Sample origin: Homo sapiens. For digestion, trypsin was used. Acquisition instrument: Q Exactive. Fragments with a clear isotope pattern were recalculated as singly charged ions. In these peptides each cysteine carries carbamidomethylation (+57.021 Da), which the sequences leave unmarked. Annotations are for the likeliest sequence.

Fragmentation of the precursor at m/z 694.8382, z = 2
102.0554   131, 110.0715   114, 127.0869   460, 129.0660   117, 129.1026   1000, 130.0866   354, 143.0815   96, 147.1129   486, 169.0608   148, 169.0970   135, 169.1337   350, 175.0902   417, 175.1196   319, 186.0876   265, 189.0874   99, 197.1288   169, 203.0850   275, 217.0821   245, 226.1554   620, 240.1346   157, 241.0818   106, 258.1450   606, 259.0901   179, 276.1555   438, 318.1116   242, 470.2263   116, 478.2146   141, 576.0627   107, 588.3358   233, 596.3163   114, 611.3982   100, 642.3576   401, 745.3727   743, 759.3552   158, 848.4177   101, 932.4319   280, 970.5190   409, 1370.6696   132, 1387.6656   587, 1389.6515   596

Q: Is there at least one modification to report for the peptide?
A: No, none to report.

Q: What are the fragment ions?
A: 147.1129 = y1; 276.1555 = y2; 478.2146 = y4; 745.3727 = y7; 970.5190 = y9; 203.0850 = b2; 318.1116 = b3; 129.1026 = y1-H2O; 130.0866 = y1-NH3; 258.1450 = y2-H2O; 175.0902 = a2; 470.2263 = internal PAVSD; 102.0554 = E immonium

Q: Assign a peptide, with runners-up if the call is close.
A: {"AMDTPKPAVSDEK": "99%"}

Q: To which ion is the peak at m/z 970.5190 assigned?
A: The peak at m/z 970.5190 is the ion y9, which here means the last 9 residues (PKPAVSDEK), charge 1+.